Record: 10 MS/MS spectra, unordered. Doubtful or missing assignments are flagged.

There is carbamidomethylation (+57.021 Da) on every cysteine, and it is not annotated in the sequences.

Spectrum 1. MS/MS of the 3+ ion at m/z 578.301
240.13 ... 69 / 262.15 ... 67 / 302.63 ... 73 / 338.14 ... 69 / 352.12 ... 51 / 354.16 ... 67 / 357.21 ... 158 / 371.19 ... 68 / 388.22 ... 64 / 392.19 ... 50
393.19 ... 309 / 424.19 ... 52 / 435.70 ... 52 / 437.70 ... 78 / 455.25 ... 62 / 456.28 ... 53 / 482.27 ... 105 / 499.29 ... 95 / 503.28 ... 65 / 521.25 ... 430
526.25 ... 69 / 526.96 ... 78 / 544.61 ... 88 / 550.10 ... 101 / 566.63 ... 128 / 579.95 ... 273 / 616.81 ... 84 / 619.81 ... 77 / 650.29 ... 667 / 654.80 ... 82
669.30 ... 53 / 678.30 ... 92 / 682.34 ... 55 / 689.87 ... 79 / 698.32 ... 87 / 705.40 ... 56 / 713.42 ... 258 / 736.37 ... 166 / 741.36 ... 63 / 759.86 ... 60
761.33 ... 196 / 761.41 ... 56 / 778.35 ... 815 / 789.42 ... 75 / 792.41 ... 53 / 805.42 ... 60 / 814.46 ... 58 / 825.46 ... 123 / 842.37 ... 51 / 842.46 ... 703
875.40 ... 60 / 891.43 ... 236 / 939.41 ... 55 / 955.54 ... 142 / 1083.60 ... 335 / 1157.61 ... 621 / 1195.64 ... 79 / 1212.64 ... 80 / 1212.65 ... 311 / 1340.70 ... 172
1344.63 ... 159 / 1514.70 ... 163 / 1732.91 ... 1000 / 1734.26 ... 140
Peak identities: 262.15: y2 +SR, 393.19: y3 +M, 521.25: y4 +Q, 650.29: y5 +E, 778.35: y6 +Q, 891.43: y7 +L, 499.29: b4, 713.42: b5 +K(+86.04), 357.21: b5^2, 842.46: b6 +E, 955.54: b7 +L, 1083.60: b8 +Q, 1212.65: b9 +E, 1340.70: b10 +Q, 736.37: b11^2 +M, 761.33: y6-17, 437.70: y7-17^2, 240.13: b2-18, 814.46: a6, 371.19: int ELQ, 456.28: int LQK(+86.04)
Peptide call: KELQK(+86.04)ELQEQMSR - probable
Intensity explained: 52%
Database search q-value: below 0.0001
Residues the ladder does not order: K1-Q4, S12-R13

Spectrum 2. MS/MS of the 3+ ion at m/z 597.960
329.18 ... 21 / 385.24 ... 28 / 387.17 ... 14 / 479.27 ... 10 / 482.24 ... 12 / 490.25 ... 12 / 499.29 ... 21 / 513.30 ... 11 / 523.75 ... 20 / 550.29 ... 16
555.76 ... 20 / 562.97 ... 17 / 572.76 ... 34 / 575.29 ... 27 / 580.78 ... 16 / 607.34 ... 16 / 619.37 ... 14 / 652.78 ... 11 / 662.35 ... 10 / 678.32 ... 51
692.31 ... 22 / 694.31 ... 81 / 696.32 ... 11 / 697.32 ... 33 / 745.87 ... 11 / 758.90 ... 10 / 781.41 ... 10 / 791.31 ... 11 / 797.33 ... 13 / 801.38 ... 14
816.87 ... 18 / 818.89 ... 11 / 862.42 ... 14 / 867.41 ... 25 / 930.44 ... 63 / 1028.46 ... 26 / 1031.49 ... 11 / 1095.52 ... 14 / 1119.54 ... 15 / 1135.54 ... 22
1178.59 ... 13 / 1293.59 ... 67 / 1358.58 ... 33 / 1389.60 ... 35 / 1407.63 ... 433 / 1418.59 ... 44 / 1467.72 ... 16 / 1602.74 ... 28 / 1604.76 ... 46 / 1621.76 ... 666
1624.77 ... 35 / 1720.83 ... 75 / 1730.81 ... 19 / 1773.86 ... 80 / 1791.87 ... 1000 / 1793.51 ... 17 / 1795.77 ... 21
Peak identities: none made
Peptide call: no confident match

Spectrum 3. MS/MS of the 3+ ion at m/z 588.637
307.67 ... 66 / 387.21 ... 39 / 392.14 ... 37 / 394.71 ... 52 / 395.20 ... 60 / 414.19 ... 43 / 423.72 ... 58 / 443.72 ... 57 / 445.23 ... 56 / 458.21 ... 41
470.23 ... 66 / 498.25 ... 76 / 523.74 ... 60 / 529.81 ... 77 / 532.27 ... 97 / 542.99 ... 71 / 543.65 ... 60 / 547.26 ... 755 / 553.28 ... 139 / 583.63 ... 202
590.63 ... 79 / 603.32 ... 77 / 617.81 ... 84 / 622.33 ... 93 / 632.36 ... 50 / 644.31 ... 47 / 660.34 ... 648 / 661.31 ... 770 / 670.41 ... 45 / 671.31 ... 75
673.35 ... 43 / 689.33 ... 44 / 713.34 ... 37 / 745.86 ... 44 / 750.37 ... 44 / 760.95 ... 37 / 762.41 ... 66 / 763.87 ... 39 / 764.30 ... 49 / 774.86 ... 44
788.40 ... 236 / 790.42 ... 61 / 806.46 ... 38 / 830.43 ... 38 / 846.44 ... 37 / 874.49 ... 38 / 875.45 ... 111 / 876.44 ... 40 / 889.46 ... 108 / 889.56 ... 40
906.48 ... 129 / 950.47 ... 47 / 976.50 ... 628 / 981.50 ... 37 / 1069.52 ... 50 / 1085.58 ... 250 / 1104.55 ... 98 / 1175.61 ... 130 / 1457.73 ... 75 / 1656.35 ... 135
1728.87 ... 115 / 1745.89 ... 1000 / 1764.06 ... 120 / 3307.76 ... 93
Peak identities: 532.27: y4, 661.31: y5 +E, 875.45: y6 +K(+86.04), 976.50: y7 +T, 1104.55: y8 +Q, 547.26: b5, 660.34: b6 +I, 788.40: b7 +Q, 394.71: b7^2, 889.46: b8 +T, 445.23: b8^2, 745.86: b12^2, 458.21: b4-18, 1085.58: b9-18
Peptide call: RFGDAIQTK(+86.04)EEEVR - probable
Intensity explained: 48%
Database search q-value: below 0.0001
Residues the ladder does not order: R1-A5, V13-R14

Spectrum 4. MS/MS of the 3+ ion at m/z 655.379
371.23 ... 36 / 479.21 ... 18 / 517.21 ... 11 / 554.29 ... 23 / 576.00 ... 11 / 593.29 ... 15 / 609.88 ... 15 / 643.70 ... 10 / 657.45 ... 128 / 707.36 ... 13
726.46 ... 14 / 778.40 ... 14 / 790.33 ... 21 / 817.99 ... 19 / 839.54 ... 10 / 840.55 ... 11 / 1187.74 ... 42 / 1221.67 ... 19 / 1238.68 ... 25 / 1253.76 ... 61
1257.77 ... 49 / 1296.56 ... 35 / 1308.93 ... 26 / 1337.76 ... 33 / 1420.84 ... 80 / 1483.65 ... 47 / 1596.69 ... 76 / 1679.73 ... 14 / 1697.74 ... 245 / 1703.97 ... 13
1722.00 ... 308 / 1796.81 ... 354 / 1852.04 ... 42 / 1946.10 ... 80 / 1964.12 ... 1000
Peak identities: 726.46: y6, 839.54: y7 +L, 1257.77: y11, 1420.84: y12 +Y, 817.99: y13^2 +K(+86.04), 1722.00: y14 +S, 707.36: b5, 778.40: b6 +A, 1238.68: b10, 1337.76: b11 +V, 554.29: b9-18^2, 1221.67: b10-17, 1964.12: precursor
Peptide call: LESK(+86.04)YAPLHLVPLIER - probable
Intensity explained: 55%
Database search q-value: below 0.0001
Residues the ladder does not order: L1-E2, P7-H9, P12-R16

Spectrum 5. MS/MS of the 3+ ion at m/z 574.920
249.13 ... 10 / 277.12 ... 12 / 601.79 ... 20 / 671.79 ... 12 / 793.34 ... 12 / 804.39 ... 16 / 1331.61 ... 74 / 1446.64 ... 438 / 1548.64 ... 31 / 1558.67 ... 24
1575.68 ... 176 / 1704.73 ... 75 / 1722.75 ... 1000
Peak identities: 804.39: y5, 601.79: y8^2 +NFH, 1331.61: y9 +E, 1446.64: y10 +D, 1575.68: y11 +E, 277.12: b2 +FE, 1548.64: b11, 249.13: a2, 1722.75: precursor
Peptide call: FEDENFHYK(+86.04)HDR - likely

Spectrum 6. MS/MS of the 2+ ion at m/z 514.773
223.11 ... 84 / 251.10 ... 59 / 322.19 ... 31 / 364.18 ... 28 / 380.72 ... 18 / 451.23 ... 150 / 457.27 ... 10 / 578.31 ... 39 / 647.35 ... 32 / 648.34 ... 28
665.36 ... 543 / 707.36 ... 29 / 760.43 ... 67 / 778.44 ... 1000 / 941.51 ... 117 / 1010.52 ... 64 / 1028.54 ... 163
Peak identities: 322.19: y2 +FR, 451.23: y3 +E, 665.36: y4 +K(+86.04), 778.44: y5 +L, 941.51: y6 +Y, 251.10: b2 +SY, 364.18: b3 +L, 578.31: b4 +K(+86.04), 707.36: b5 +E, 647.35: y4-18, 648.34: y4-17, 760.43: y5-18, 380.72: y5-18^2, 223.11: a2, 1028.54: precursor
Peptide call: SYLK(+86.04)EFR - probable
Intensity explained: 97%
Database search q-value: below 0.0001
Residues the ladder does not order: F6-R7

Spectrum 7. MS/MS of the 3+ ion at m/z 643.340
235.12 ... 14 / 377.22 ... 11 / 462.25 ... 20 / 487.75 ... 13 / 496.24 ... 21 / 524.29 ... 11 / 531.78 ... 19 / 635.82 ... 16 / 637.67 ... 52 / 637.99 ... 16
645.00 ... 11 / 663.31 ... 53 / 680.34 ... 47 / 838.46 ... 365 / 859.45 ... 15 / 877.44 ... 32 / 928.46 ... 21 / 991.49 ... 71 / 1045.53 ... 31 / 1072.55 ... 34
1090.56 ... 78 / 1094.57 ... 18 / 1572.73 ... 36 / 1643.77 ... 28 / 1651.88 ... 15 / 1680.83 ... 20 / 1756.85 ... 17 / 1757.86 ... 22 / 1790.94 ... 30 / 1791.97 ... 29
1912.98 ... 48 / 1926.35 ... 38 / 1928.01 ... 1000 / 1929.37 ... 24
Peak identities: 377.22: y3 +VMK, 838.46: y7, 1790.94: y15, 235.12: b2 +HP, 663.31: b6, 877.44: b7 +K(+86.04), 991.49: b8 +N, 496.24: b8^2, 1090.56: b9 +V, 859.45: b7-18, 1072.55: b9-18, 637.67: precursor-17^3, 1928.01: precursor, 462.25: int PNLH
Peptide call: HPELADK(+86.04)NVPNLHVMK - possible

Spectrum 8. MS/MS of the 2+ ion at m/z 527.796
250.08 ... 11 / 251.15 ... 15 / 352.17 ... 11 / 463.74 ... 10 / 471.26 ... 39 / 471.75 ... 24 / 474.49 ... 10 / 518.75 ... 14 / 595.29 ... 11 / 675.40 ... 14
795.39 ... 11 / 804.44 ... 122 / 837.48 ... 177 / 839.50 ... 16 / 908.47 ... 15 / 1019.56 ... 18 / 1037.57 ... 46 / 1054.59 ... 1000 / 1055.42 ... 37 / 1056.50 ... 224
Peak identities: 675.40: y5, 804.44: y6 +E, 471.26: y7^2 +H, 251.15: b2 +IH, 595.29: b5 +ETN, 908.47: b7 +LK(+72.02), 1054.59: precursor
Peptide call: IHETNLK(+72.02)K - unlikely

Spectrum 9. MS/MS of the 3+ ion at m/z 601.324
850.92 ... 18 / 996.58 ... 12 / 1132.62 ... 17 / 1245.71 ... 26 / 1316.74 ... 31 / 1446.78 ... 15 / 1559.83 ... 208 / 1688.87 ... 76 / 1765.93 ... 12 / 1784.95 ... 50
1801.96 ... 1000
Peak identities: 1132.62: y8, 1245.71: y9 +L, 1316.74: y10 +A, 1559.83: y12 +NE, 1688.87: y13 +E, 1801.96: precursor
Peptide call: LENEALHK(+86.04)EIHNLR - unlikely

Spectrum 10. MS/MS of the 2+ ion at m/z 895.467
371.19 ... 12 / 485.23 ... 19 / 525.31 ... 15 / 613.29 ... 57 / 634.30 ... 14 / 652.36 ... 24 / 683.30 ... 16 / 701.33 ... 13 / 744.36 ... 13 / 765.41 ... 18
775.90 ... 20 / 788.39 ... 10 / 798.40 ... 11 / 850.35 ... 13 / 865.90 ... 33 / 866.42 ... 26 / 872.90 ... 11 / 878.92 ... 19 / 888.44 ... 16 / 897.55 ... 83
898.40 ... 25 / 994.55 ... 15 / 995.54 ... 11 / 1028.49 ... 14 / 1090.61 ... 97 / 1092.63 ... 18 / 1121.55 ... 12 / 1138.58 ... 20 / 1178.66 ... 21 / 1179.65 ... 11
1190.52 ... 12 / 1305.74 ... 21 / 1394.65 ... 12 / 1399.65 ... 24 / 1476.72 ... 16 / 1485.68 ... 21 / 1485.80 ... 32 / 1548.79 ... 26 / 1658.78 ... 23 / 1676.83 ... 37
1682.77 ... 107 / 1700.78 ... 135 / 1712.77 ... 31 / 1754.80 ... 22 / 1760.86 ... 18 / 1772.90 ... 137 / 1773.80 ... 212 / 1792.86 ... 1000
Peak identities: 652.36: y4, 1090.61: y8, 1548.79: y12, 1676.83: y13 +Q, 371.19: b3 +LQE, 485.23: b4 +N, 613.29: b5 +Q, 1138.58: b10, 683.30: b6-17, 1121.55: b10-17
Peptide call: LQENQSPELVQK(+86.04)YK - unlikely; or LQENQSPELVQKYK(+86.04) - unlikely

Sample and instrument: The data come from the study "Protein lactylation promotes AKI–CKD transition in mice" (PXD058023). The biological source of the sample is Mus musculus. Proteolysis was carried out with trypsin. The mass spectrometer was timsTOF Pro. Fragment m/z values are singly charged equivalents where a charge could be assigned, and as recorded otherwise.